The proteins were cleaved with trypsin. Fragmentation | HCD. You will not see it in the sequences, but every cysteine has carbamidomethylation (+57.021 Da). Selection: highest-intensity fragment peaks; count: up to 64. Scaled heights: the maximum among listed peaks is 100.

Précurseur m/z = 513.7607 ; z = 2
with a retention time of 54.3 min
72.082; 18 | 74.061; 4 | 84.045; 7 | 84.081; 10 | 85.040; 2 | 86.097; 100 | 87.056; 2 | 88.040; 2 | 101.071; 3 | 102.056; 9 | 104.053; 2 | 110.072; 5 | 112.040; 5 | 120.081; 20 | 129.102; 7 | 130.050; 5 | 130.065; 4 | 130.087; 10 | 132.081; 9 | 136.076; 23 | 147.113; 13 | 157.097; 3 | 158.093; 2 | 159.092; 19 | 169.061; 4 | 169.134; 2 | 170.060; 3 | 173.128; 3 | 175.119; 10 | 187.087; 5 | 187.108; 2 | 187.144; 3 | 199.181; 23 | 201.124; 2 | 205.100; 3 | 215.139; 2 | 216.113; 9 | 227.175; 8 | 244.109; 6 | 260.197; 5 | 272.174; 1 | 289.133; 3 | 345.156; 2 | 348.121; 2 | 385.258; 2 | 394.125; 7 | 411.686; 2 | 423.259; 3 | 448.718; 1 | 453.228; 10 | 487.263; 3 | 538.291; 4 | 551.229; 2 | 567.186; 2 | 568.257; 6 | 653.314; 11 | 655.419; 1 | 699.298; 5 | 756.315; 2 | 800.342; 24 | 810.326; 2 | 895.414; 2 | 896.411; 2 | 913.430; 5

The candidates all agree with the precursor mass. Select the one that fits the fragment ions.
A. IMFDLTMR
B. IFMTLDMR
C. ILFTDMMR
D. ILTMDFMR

D
For the b and y ions, the match counts are 2 for A, 2 for B, 4 for C and 7 for D.

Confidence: high, 99%
Fragment matches: y1 +R 175.119, y3 +FM 453.228, y4 +D 568.257, y5 +M 699.298, y6 +T 800.342, y7 +L 913.430, b2 +IL 227.175, y1-NH3 158.093, y2-NH3 289.133, y4-NH3 551.229, y7-H2O 895.414, a2 199.181, LT-CO internal 187.144, LT internal 215.139, TMD internal 348.121, immonium T 74.061, immonium L/I 86.097, immonium D 88.040, immonium M 104.053, immonium F 120.081